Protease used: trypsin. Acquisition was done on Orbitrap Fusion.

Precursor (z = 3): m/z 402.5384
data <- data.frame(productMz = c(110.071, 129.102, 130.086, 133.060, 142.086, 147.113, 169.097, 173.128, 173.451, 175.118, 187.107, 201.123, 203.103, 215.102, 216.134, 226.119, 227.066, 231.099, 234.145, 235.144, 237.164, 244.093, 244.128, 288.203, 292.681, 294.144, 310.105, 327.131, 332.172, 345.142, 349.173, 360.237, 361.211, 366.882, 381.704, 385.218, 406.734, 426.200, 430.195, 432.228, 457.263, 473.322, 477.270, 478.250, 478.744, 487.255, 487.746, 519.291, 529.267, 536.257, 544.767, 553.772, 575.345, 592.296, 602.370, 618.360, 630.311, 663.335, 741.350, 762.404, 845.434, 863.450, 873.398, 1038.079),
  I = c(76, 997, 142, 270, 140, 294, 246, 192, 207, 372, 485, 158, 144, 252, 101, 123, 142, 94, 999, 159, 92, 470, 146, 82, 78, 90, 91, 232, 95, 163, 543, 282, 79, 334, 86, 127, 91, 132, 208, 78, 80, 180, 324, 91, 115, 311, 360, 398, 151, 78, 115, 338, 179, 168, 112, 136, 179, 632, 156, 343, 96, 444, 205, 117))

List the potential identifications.
VDQTVADKN[Deamidated]SK (prob. 99%)

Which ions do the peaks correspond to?
y1 147.113; y2 234.145; y3 349.173; y4 477.270; y5 592.296; y6 663.335; y6++ 332.172; y7 762.404; y7++ 381.704; y8 863.450; y8++ 432.228; y10++ 553.772; b2 215.102; y1-H2O 129.102; y1-NH3 130.086; y2-H2O 216.134; y8-H2O 845.434; y9-H2O++ 487.255; y9-NH3++ 487.746; y10-H2O++ 544.767; b4-H2O 426.200; a2 187.107; internal TV-CO 173.128; internal TV 201.123; internal DQ 244.093; internal DK 244.128; internal DQT-H2O 327.131; internal DQT 345.142; internal ADKN[Deamidated] 430.195